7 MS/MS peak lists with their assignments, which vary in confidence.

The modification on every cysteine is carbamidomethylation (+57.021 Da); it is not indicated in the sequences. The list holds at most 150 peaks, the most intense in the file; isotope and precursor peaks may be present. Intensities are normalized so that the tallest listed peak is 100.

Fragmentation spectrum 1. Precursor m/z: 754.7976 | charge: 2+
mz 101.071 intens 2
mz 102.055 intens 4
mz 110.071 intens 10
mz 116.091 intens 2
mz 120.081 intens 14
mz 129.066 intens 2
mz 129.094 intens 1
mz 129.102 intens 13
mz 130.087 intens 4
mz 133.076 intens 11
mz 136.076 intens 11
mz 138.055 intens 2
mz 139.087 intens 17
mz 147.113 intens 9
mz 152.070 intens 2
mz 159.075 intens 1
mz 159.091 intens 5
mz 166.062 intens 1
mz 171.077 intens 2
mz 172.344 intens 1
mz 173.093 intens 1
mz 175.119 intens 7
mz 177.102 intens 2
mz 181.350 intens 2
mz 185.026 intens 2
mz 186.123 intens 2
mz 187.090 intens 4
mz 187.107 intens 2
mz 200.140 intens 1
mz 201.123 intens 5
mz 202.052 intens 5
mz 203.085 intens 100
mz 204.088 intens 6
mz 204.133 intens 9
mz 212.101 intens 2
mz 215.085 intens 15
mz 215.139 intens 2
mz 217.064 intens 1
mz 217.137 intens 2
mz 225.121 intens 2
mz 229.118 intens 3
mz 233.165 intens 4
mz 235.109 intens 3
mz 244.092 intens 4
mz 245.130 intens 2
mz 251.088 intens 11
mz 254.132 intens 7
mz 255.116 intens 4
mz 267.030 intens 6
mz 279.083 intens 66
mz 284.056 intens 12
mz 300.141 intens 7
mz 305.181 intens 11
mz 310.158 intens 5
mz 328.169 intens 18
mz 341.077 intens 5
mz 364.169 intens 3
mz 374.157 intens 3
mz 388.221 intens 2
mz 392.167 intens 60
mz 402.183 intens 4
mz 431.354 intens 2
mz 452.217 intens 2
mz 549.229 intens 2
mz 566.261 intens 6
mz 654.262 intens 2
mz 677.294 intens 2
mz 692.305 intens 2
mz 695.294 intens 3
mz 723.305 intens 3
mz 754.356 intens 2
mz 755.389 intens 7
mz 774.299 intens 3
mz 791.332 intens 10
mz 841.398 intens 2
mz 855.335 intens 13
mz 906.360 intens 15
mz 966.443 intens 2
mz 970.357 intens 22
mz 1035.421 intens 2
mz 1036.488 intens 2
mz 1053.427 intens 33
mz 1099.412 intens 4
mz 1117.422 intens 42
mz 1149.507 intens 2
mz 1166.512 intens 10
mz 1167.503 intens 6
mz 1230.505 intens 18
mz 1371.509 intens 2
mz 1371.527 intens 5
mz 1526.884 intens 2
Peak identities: y(1) +K = 147.113 | y(2) +G = 204.133 | y(3) +T = 305.181 | y(4) +M(+15.99) = 452.217 | y(5) +N = 566.261 | y(6) +E = 695.294 | y(7) +C = 855.335 | y(8) +D = 970.357 | y(9) +F = 1117.422 | y(10) +L = 1230.505 | b(2) +M(+15.99)M = 279.083 | b(3) +L = 392.167 | b(5) +FD = 654.262 | y(1)-H2O = 129.102 | y(1)-NH3 = 130.087 | y(2)-H2O = 186.123 | y(2)-NH3 = 187.107 | y(4)-CH4SO = 388.221 | y(5)-NH3 = 549.229 | y(6)-H2O = 677.294 | y(7)-CH4SO = 791.332 | y(8)-CH4SO = 906.360 | y(9)-CH4SO = 1053.427 | y(9)-H2O = 1099.412 | y(10)-CH4SO = 1166.512 | b(2)-CH4SO = 215.085 | b(3)-CH4SO = 328.169 | b(3)-H2O = 374.157 | a(2) = 251.088 | a(3) = 364.169 | int. TG = 159.075 | int. ML-CO = 217.137 | int. EN = 244.092 | int. ML = 245.130 | imm E = 102.055 | imm F = 120.081
Potential peptides:
* M(+15.99)MLFDCENM(+15.99)TGK (prob. 70%)
* MM(+15.99)LFDCENM(+15.99)TGK (prob. 30%)
Same sequence; the site is what is uncertain.
Organism: Danio rerio

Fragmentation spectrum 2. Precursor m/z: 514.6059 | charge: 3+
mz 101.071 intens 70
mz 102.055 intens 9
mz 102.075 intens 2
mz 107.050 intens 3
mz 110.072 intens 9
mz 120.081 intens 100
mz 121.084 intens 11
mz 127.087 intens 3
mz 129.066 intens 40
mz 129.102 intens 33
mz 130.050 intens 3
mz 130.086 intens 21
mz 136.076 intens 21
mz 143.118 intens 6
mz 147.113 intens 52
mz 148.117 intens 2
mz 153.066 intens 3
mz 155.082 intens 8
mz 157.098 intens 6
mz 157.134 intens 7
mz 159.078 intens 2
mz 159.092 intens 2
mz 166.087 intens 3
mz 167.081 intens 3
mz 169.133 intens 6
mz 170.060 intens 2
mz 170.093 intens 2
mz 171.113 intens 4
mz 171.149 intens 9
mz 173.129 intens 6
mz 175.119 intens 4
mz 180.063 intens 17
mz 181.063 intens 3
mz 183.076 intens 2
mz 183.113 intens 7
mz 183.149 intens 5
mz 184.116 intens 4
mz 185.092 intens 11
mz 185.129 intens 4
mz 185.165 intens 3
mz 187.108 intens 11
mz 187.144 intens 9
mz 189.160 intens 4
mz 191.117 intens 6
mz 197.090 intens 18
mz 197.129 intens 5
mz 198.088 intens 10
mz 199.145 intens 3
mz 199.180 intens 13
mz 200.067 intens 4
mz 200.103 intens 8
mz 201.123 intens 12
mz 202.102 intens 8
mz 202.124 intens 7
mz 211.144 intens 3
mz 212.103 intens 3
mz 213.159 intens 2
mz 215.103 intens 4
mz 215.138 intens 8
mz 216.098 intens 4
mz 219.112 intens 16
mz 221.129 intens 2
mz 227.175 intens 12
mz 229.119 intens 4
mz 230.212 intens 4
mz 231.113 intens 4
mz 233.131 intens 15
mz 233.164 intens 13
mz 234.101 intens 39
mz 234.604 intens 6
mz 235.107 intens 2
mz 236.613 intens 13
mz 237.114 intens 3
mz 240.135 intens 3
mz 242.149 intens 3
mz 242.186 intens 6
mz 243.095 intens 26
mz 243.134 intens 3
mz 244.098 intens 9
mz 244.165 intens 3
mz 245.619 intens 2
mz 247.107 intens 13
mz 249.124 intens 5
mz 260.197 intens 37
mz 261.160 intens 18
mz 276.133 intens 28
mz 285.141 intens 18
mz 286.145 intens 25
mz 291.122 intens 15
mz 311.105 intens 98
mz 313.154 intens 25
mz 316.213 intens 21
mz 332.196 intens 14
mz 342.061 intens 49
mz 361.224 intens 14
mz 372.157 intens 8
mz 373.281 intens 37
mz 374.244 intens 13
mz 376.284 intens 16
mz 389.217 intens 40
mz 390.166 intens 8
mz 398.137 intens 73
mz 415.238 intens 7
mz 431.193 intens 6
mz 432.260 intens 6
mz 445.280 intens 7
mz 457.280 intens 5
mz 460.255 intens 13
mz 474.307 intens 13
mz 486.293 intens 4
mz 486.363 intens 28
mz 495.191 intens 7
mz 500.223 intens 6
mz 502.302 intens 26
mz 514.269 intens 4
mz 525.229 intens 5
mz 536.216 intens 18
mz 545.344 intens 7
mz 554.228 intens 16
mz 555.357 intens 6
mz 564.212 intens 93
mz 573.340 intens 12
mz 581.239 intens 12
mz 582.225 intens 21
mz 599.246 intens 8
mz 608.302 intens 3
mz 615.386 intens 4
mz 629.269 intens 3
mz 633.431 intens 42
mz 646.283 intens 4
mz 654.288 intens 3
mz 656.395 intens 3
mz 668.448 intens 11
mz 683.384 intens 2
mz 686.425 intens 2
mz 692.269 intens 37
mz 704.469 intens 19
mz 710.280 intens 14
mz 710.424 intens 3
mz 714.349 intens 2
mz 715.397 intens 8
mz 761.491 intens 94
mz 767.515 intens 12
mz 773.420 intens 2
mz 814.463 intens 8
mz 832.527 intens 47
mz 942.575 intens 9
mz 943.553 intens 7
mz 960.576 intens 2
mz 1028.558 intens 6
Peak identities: y(1) +K = 147.113 | y(2) +I = 260.197 | y(3) +L = 373.281 | y(3)^2 = 187.144 | y(4) +I = 486.363 | y(5) +F = 633.431 | y(6) +A = 704.469 | y(7) +G = 761.491 | y(8) +A = 832.527 | b(2) +M(+15.99)Y = 311.105 | b(3) +S = 398.137 | b(4) +P = 495.191 | b(5) +S = 582.225 | b(6) +Q = 710.280 | y(1)-H2O = 129.102 | y(1)-NH3 = 130.086 | y(2)-H2O = 242.186 | y(9)-NH3 = 943.553 | b(2)-CH4SO = 247.107 | b(4)-CH4SO = 431.193 | b(5)-H2O = 564.212 | b(6)-CH4SO = 646.283 | b(6)-H2O = 692.269 | a(5) = 554.228 | int. AG = 129.066 | int. SP-CO = 157.098 | int. SP-H2O = 167.081 | int. SP = 185.092 | int. AF-CO = 191.117 | int. SQ-H2O = 198.088 | int. IL-CO = 199.180 | int. QA = 200.103 | int. SQ = 216.098 | int. AF = 219.112 | int. IL = 227.175 | int. FI-CO = 233.164 | int. FI = 261.160 | int. GAF = 276.133 | int. AFI = 332.196 | int. FIL = 374.244 | int. GAFI = 389.217 | int. AFIL = 445.280 | imm Q = 101.071 | imm F = 120.081 | imm Y = 136.076 | imm Q M+1 = 102.075 | imm F M+1 = 121.084 | y(1) M+1 = 148.117
Potential peptides:
* M(+15.99)YSPSQAGAFILIK (prob. 99%)
Modified residues: oxidation on M1 | Molecular formula: C71H112N16O20S | Explained intensity: 61% | Bond coverage: 12 of 13 | Organism: Danio rerio

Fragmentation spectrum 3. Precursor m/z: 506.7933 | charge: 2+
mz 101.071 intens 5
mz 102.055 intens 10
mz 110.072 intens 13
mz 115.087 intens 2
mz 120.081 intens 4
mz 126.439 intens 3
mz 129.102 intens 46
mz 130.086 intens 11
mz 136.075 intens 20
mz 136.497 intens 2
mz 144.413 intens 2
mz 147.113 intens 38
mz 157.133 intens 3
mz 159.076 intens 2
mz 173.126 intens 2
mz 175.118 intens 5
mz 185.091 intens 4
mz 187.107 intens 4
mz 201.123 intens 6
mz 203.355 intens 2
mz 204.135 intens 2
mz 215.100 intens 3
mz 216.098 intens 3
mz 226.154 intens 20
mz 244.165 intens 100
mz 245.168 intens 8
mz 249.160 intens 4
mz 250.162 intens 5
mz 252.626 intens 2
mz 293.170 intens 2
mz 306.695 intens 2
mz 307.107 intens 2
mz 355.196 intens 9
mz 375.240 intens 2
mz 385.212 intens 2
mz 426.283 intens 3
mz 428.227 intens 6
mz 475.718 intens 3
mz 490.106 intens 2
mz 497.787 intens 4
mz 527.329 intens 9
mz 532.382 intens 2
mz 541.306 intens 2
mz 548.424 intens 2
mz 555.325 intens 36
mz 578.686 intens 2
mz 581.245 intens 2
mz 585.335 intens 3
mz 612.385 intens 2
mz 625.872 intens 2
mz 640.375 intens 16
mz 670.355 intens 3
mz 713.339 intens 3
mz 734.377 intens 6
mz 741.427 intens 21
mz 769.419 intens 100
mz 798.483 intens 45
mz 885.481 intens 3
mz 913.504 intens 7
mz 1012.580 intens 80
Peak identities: y(1) +K = 147.113 | y(2) +P = 244.165 | y(7) = 798.483 | y(8) +D = 913.504 | b(2) +VD = 215.100 | b(4) +GR = 428.227 | b(5) +L = 541.306 | b(6) +V = 640.375 | b(7) +E = 769.419 | b(7)^2 = 385.212 | y(1)-H2O = 129.102 | y(1)-NH3 = 130.086 | y(2)-H2O = 226.154 | y(3)-H2O = 355.196 | a(2) = 187.107 | a(6) = 612.385 | a(7) = 741.427 | parent-H2O^2 = 497.787 | parent = 1012.580 | int. GRLV = 426.283 | imm E = 102.055 | y(2) M+1 = 245.168
Potential peptides:
* VDGRLVEPK (prob. 99%)
Modified residues: none | Molecular formula: C44H77N13O14 | Explained intensity: 75% | Bond coverage: 7 of 8 | Organism: Danio rerio

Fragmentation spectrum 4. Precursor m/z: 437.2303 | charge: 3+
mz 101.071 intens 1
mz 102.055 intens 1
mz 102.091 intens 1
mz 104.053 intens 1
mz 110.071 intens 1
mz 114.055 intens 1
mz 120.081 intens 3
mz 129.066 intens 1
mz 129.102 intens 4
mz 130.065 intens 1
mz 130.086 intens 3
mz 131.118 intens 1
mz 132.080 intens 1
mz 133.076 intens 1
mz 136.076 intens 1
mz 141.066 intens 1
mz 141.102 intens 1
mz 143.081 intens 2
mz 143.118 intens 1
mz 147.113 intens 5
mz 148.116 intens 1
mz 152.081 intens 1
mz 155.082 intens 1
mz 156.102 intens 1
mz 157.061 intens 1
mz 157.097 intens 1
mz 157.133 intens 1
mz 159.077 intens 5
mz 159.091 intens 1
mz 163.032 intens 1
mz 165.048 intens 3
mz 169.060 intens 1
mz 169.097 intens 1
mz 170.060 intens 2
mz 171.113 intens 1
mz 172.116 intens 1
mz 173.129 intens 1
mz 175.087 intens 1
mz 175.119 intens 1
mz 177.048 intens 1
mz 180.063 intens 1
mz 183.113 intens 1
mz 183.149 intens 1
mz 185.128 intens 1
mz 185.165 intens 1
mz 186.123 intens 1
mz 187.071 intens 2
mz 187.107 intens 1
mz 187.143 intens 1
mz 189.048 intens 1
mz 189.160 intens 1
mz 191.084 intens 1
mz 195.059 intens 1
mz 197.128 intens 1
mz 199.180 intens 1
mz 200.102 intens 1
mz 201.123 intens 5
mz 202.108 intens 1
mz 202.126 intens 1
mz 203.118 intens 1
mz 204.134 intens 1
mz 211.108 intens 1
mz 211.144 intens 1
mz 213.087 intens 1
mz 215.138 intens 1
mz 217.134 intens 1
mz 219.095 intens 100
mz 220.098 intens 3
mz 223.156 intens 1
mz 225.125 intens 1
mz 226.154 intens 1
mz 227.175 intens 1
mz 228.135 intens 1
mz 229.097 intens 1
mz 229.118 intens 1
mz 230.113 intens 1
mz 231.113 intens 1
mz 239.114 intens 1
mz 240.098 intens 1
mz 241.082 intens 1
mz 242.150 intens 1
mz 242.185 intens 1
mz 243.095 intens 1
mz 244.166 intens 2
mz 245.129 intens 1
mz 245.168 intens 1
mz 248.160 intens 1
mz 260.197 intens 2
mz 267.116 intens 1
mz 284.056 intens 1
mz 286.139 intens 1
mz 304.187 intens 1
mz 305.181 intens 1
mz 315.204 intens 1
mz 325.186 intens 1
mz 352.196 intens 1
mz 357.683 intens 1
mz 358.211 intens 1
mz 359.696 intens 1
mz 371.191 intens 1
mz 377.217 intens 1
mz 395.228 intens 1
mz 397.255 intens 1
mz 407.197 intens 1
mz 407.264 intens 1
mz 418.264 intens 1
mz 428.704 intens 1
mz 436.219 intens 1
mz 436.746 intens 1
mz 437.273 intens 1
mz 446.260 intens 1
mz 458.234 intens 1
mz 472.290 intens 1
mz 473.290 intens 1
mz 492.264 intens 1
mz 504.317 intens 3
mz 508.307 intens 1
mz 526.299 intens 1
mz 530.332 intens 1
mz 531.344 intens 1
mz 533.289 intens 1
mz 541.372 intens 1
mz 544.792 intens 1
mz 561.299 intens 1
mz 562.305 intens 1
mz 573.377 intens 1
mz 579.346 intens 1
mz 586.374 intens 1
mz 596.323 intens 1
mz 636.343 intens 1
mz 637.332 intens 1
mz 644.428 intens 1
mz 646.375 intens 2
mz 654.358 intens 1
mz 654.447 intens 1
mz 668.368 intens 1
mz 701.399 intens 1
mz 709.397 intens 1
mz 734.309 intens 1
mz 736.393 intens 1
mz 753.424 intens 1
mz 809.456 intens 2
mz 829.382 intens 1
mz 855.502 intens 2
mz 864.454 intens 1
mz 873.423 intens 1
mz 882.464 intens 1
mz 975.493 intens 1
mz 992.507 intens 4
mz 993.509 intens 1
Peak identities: y(1) +K = 147.113 | y(2) +L = 260.197 | y(3) +H = 397.255 | y(4) +E = 526.299 | y(5) +Q = 654.358 | y(6) +V = 753.424 | y(6)^2 = 377.217 | y(7) +E = 882.464 | y(9)^2 +LQ = 562.305 | b(2) +DA = 187.071 | y(1)-H2O = 129.102 | y(1)-NH3 = 130.086 | y(2)-H2O = 242.185 | y(5)-H2O = 636.343 | y(5)-NH3 = 637.332 | y(6)-NH3 = 736.393 | y(7)-H2O = 864.454 | y(8)-H2O = 992.507 | b(2)-H2O = 169.060 | a(2) = 159.077 | imm Q = 101.071 | imm E = 102.055 | imm H = 110.071 | y(1) M+1 = 148.116 | y(8)-H2O M+1 = 993.509
Potential peptides:
* DALQEVQEHLK (prob. 90%)
Modified residues: none | Molecular formula: C56H92N16O20 | Explained intensity: 16% | Bond coverage: 8 of 10 | Organism: Danio rerio

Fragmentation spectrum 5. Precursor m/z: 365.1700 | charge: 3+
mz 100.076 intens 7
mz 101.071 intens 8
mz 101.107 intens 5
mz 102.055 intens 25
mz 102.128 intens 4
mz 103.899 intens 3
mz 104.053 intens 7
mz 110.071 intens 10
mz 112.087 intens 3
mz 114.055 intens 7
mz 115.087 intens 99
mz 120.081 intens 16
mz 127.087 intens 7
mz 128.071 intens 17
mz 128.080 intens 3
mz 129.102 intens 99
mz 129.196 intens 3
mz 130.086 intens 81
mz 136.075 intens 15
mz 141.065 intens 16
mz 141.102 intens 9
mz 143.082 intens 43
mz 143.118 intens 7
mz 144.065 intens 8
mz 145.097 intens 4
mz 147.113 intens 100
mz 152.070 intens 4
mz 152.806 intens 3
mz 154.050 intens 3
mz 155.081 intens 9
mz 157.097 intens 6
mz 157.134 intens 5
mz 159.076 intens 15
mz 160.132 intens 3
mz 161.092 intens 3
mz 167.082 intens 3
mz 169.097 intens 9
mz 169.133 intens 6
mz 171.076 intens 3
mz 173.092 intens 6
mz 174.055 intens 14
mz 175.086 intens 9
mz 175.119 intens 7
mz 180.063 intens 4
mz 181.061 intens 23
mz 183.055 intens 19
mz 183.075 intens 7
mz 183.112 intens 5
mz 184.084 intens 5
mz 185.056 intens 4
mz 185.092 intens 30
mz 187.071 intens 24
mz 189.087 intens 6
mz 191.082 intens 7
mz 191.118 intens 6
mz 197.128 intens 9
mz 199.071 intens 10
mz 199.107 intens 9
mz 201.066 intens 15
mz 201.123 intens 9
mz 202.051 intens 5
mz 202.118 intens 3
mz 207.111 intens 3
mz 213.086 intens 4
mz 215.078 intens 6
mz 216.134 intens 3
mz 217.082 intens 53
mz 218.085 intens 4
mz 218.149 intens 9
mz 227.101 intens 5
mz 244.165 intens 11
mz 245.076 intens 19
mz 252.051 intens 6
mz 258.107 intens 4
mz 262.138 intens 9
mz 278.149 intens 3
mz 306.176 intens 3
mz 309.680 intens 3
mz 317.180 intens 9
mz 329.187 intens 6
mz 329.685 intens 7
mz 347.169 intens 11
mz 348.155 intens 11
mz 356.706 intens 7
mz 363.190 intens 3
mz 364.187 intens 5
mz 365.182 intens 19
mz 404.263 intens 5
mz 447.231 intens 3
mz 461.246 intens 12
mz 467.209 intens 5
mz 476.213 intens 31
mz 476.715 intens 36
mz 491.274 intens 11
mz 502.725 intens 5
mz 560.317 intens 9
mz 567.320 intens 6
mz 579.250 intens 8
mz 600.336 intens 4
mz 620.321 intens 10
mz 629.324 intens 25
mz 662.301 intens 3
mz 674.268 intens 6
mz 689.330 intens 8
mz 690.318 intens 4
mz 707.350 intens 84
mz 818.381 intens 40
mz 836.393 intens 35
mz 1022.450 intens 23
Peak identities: y(1) +K = 147.113 | y(4) +RGM = 491.274 | y(5) +E = 620.321 | y(6) +S = 707.350 | y(7) +E = 836.393 | y(8)^2 +D = 476.213 | y(9) +A = 1022.450 | b(2) +AA = 143.082 | b(3) +D = 258.107 | y(1)-H2O = 129.102 | y(1)-NH3 = 130.086 | y(6)-NH3 = 690.318 | y(7)-H2O = 818.381 | y(8)-H2O^2 = 467.209 | y(9)-H2O^2 = 502.725 | a(2) = 115.087 | int. AD-CO = 159.076 | int. AD = 187.071 | int. ES-CO = 189.087 | int. ES-H2O = 199.071 | int. ES = 217.082 | int. DE = 245.076 | imm K = 101.107 | imm E = 102.055 | imm M = 104.053 | imm R-NH3 = 112.087 | int. ES M+1 = 218.085 | y(8)^2 M+1 = 476.715
Potential peptides:
* AADESERGMK (prob. 99%)
Modified residues: none | Molecular formula: C42H72N14O18S | Explained intensity: 58% | Bond coverage: 7 of 9

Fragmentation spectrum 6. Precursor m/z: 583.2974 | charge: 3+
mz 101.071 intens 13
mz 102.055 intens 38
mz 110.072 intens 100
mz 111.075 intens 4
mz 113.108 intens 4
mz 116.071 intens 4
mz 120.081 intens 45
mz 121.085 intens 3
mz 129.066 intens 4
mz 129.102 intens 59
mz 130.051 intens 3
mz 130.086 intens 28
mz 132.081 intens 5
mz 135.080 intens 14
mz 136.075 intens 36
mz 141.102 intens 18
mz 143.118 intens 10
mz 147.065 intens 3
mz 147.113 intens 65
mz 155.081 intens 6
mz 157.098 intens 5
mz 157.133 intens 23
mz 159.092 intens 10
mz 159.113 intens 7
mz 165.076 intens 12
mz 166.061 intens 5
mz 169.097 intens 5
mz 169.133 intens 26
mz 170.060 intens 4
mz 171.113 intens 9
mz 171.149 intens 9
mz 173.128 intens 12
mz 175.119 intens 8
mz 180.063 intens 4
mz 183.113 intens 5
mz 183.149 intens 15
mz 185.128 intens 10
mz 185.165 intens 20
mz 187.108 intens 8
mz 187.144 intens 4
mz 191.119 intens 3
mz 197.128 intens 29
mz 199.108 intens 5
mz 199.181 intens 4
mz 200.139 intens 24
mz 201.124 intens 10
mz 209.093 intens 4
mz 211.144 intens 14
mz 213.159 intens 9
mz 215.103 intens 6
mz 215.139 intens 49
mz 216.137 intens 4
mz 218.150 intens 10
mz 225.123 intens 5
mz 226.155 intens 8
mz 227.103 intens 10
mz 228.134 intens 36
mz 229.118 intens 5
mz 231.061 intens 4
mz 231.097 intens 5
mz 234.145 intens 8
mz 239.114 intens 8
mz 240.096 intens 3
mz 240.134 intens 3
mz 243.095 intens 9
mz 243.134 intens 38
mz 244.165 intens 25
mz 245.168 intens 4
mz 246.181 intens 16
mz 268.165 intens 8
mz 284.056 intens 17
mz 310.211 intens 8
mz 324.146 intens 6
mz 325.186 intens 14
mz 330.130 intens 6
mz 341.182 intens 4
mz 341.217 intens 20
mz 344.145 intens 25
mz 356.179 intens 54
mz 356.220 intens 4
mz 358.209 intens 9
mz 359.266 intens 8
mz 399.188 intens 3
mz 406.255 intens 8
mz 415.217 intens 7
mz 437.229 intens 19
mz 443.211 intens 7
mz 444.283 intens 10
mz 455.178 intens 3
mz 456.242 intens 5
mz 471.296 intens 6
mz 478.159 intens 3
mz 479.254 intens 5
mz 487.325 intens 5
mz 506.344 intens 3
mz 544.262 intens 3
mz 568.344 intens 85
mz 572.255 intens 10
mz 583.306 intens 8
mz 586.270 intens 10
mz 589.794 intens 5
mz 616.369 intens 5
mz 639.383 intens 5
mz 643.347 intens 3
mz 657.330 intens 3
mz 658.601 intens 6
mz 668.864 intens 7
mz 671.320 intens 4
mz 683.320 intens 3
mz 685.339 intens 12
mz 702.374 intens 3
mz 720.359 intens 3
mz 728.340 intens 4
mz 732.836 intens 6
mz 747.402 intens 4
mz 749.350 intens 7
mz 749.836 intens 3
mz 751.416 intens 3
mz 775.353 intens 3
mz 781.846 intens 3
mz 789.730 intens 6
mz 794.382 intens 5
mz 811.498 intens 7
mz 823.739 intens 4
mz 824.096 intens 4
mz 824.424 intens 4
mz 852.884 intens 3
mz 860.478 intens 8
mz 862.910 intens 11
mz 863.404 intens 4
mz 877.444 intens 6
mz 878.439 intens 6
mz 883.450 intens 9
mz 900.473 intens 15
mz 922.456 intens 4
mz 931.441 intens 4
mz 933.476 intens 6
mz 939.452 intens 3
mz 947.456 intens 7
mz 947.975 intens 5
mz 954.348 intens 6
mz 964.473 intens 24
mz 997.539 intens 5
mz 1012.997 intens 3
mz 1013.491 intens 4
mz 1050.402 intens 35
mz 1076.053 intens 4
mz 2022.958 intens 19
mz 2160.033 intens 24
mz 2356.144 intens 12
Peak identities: y(1) +K = 147.113 | y(2) +V = 246.181 | y(3) +I = 359.266 | y(4) +Q = 487.325 | y(4)^2 = 244.165 | y(5) +E = 616.369 | y(7) +NM(+15.99) = 877.444 | y(8) +S = 964.473 | b(2) +LE = 243.134 | b(3) +L = 356.220 | b(5) +DD = 586.270 | b(6) +V = 685.339 | y(1)-H2O = 129.102 | y(1)-NH3 = 130.086 | y(8)-CH4SO = 900.473 | y(8)-NH3 = 947.456 | b(2)-H2O = 225.123 | a(2) = 215.139 | imm Q = 101.071 | imm E = 102.055
Potential peptides:
* LELDDVVSNM(+15.99)EQIVK (prob. 99%)
Modified residues: oxidation on M10 | Molecular formula: C74H126N18O28S | Explained intensity: 25% | Bond coverage: 11 of 14

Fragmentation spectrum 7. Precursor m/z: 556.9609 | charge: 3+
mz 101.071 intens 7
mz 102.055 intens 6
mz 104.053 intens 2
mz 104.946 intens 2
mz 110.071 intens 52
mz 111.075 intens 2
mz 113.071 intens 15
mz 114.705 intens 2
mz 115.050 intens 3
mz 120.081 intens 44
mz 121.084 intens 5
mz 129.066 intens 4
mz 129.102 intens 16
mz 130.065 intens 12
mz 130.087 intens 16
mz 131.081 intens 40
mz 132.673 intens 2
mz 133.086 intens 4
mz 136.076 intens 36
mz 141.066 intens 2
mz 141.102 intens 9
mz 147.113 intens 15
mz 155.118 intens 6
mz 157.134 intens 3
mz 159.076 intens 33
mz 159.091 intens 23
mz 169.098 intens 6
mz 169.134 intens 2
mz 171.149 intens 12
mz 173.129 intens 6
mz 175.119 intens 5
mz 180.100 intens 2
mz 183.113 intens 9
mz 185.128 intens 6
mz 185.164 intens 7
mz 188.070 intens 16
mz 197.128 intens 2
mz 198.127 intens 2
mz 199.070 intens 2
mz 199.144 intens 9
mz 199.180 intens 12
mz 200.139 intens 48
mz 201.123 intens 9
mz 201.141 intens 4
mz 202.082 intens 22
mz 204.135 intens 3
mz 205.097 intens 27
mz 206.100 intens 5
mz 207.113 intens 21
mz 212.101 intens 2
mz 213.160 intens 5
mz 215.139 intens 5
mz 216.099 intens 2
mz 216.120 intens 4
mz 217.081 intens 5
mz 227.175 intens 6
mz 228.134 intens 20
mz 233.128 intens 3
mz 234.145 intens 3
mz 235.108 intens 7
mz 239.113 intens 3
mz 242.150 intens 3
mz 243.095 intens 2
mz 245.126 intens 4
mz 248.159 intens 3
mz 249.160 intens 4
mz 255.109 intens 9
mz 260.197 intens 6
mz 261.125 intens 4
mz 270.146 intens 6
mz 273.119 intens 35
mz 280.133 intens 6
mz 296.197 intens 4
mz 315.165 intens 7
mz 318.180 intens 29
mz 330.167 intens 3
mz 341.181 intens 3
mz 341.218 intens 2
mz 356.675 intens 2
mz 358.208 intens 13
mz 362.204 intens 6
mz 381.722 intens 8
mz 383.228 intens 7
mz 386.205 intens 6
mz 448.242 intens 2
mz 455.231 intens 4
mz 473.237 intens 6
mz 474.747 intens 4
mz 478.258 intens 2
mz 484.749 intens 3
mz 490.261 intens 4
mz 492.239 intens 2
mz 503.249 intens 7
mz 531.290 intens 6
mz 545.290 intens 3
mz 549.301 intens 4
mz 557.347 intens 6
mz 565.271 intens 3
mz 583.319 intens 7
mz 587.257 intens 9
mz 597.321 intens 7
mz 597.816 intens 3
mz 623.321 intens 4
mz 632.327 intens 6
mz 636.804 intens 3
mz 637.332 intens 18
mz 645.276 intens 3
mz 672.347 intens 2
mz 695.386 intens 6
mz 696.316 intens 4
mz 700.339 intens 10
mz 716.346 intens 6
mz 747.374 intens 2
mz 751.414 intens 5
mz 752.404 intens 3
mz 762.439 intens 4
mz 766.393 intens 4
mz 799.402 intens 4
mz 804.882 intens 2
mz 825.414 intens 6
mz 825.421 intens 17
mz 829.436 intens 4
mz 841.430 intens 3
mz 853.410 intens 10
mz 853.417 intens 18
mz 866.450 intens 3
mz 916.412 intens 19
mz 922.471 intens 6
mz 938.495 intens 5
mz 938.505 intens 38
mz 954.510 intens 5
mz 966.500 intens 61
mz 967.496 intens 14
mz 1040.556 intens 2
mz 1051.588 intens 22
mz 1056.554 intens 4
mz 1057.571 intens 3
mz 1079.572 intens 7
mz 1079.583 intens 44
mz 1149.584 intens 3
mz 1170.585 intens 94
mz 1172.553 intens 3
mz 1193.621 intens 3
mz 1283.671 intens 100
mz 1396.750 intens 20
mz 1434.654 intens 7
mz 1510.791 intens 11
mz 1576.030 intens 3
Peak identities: y(1) +W = 205.097 | y(2) +L = 318.180 | y(3) +H = 455.231 | y(6) +RET = 841.430 | y(7) +I = 954.510 | y(9) +SE = 1170.585 | y(10) +I = 1283.671 | y(11) +I = 1396.750 | y(12) +N = 1510.791 | b(2) +AS = 159.076 | b(3) +N = 273.119 | b(4) +I = 386.205 | b(2)-H2O = 141.066 | b(3)-H2O = 255.109 | a(2) = 131.081 | a(3) = 245.126 | a(4) = 358.208 | int. SNI = 315.165 | int. ISE = 330.167 | int. NII = 341.218 | imm E = 102.055 | imm H = 110.071 | imm W = 159.091 | imm H M+1 = 111.075 | y(1) M+1 = 206.100
Potential peptides:
* ASNIISEIRETHLW (prob. 99%)
Modified residues: none | Molecular formula: C74H117N21O23 | Explained intensity: 35% | Bond coverage: 9 of 13 | Organism: Danio rerio

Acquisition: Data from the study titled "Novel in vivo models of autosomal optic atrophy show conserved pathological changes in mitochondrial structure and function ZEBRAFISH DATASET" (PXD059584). The sample comes from Danio rerio. Proteins were digested with trypsin. MS instrument: Q Exactive. Multiply charged fragments may be listed at their singly charged m/z, since the data were charge-deconvoluted.